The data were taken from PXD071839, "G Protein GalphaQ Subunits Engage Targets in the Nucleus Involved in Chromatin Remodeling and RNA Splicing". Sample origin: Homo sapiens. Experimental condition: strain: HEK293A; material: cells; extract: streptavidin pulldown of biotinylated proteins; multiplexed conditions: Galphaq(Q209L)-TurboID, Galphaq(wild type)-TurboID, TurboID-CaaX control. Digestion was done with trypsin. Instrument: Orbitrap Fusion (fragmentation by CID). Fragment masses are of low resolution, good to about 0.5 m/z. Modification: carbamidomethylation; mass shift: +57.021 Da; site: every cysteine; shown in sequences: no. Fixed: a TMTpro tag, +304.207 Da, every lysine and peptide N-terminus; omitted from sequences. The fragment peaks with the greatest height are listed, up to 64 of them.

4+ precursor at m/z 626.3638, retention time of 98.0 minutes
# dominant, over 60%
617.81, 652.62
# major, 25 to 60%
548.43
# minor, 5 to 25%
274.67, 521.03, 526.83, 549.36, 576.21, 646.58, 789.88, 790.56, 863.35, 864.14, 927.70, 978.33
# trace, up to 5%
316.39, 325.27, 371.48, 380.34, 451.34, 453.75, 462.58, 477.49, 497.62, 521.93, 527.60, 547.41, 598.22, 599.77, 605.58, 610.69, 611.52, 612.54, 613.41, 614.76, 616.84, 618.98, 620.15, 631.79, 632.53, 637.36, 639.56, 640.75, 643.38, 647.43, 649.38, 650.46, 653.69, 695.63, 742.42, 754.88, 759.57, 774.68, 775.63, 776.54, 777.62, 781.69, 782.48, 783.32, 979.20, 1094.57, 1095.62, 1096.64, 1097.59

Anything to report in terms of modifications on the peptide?
The answer is no.

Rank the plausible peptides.
* KLNSPEETAFQTPK [0.99]

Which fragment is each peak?
y2+ = 548.43, b9++ = 789.88, b12++ = 978.33, y2+ iso1 = 549.36, y2++ = 274.67, b11++ = 927.70, y1+ = 451.34, y3+ = 649.38, y8++ = 613.41, y3++ = 325.27, y4+ = 777.62, b6++ = 639.56, y3+ iso1 = 650.46

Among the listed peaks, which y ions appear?
y1, y2, y3, y4 and y8.